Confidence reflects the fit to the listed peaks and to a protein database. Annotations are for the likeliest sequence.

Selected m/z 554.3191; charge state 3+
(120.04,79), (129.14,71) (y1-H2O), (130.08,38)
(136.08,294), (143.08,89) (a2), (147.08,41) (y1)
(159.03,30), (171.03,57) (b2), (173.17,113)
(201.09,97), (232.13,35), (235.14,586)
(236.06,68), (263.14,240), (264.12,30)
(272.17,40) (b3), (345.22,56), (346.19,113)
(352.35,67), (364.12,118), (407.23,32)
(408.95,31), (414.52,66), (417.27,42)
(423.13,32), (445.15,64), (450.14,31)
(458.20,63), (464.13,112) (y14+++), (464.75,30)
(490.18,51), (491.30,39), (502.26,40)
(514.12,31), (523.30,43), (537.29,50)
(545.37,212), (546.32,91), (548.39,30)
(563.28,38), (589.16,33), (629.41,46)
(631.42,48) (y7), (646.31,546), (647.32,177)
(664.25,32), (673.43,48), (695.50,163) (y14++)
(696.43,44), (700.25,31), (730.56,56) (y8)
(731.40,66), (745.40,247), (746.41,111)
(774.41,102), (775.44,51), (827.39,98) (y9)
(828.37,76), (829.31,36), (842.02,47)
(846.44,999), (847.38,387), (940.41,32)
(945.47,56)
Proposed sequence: GLTPTGH[Carbamidomethyl]LPVGLLSGGK
Certainty: 0.35

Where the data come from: Species: Exaiptasia diaphana. Sample conditions: material: host tissue fraction (symbionts removed). Peptides were generated by digestion with trypsin. The measurements used Orbitrap Fusion Lumos as the mass spectrometer and HCD for fragmentation. Fragment tolerance: 0.5 m/z.